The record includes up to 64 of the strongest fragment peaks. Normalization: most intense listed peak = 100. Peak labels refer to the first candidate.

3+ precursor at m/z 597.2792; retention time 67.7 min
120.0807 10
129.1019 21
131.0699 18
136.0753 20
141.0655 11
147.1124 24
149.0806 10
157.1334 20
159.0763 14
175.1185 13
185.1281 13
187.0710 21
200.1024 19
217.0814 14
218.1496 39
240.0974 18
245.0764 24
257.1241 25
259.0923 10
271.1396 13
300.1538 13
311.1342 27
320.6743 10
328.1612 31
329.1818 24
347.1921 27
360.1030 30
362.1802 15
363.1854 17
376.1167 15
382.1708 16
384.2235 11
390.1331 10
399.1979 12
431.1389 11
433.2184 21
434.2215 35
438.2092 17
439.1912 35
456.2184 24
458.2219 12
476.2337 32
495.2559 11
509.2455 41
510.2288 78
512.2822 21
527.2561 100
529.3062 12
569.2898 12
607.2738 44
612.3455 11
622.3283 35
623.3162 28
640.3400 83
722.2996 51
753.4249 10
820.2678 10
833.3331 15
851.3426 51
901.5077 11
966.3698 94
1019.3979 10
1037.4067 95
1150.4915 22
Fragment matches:
y1: 147.1124
y2: 218.1496
y3: 347.1921
y4: 476.2337
y5: 607.2738
y6: 722.2996
y7: 851.3426
y8: 966.3698
y9: 1037.4067
y10: 1150.4915
b2: 257.1241
b3: 328.1612
b4: 456.2184
b5: 527.2561
b6: 640.3400
b7: 753.4249
y1-H2O: 129.1019
y3-H2O: 329.1818
y4-H2O: 458.2219
y7-H2O: 833.3331
y9-H2O: 1019.3979
b2-NH3: 240.0974
b3-NH3: 311.1342
b4-H2O: 438.2092
b4-NH3: 439.1912
b5-H2O: 509.2455
b5-NH3: 510.2288
b6-H2O: 622.3283
b6-NH3: 623.3162
a6: 612.3455
int. AL-CO: 157.1334
int. AD-CO: 159.0763
int. AL: 185.1281
int. AD: 187.0710
int. QA: 200.1024
int. DE-CO: 217.0814
int. DE: 245.0764
int. EE: 259.0923
int. AQA: 271.1396
int. LAD: 300.1538
int. DED: 360.1030
int. EDM: 376.1167
int. AQAL: 384.2235
int. MEE: 390.1331
int. QAQA: 399.1979
int. ADED: 431.1389
Peptide call: QQAQALLADEDMEEAK
Match probability: 0.99
Chemical formula: C73H120N20O30S | Bond coverage: 14 of 15 | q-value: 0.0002 | Protein match: dynamin GTPase (AXG93_1838s1110, A0A176WGT2) | Location: 12-27 | Taxon: Marchantia polymorpha | Measured neutral mass: 1788.816 Da | Peptide ends: one end was not made by the enzyme | Stretches of unproven order: none

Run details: This sample is of Marchantia polymorpha origin. The peptides result from digestion with trypsin. Instrument used: Orbitrap Exploris 480. Fragmentation used: HCD.